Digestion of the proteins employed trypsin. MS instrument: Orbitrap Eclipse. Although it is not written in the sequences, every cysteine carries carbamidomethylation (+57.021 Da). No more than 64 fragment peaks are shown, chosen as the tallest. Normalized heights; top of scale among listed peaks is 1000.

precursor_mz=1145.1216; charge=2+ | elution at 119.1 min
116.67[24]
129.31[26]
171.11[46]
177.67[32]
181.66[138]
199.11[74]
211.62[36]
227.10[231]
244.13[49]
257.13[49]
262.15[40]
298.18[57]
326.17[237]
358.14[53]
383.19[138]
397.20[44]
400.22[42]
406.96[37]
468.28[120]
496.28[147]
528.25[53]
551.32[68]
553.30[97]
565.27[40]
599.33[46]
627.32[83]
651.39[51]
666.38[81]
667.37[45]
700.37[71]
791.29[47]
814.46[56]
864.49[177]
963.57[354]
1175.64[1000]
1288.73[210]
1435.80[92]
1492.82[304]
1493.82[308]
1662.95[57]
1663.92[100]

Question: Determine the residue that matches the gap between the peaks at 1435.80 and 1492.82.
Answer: The match is glycine (G): gap 57.02, residue mass 57.02.

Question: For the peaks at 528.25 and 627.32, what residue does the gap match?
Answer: The gap comes to 99.07. The residue that fits is valine (V), residue mass 99.07.

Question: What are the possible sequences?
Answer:
1. VAMPEVGIGFIPDVGGVYLLSR [confident, 99%]

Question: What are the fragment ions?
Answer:
1175.64  y11
963.57  y9
1493.82  y14+i
1492.82  y14
326.17  int PEV
227.10  int PE
1288.73  y12
864.49  y8
496.28  int PEVGI
383.19  int PEVG
553.30  int PEVGIG
1435.80  y13
627.32  b6
199.11  int PE-28
528.25  b5
358.14  int MPE
171.11  b2
599.33  a6
262.15  y2

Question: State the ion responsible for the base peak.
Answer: m/z 1175.64 is assigned as y11, that is, the last 11 residues (PDVGGVYLLSR), charge 1+.

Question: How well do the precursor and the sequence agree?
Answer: We calculate m/z 1145.1192, so the error is +2.1 ppm.

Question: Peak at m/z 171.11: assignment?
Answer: The ion b2 gives the peak at m/z 171.11; it corresponds to the first 2 residues (VA), charge 1+.

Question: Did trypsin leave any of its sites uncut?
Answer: It has none.